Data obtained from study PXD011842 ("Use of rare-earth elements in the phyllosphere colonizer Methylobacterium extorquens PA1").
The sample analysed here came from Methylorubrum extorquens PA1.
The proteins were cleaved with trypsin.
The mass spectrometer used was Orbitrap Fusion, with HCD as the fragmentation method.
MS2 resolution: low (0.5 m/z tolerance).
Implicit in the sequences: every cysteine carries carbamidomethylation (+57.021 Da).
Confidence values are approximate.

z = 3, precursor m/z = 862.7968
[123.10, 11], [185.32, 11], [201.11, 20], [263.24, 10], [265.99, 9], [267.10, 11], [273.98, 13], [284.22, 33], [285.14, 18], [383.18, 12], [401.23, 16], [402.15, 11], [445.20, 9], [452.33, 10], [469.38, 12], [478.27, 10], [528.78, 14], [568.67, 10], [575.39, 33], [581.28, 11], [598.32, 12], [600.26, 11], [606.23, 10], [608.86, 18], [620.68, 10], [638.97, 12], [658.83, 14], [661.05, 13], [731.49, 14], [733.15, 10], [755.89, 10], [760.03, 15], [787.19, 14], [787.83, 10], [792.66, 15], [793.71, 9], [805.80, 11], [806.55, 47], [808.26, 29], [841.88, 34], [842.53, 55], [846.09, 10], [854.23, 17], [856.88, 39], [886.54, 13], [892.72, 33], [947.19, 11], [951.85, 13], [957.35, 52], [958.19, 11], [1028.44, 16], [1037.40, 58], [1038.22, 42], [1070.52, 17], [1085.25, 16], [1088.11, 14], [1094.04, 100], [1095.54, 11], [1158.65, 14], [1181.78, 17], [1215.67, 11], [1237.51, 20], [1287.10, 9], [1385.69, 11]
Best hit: ISTVLCETPTVVAGHAFTTGQIKR
Estimated probability: 0.99
PTMs: only the fixed ones
Error: +1.9 ppm
Intensity explained: 37%
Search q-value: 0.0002
Precursor neutral mass: 2585.369 Da
Residues the ladder does not order: T3-V4, E7-T8, P9-V11, V12-A13, H15-R24
Explained peaks: 1158.65 (y10), 1215.67 (y11), 1385.69 (y13), 841.88 (y16++), 957.35 (y18++), 1037.40 (y19++), 1094.04 (y20++), 1237.51 (y23++), 201.11 (b2), 401.23 (b4), 284.22 (b3-H2O), 383.18 (b4-H2O), 892.72 (y17++ or b17++), 856.88 (precursor-H2O+++)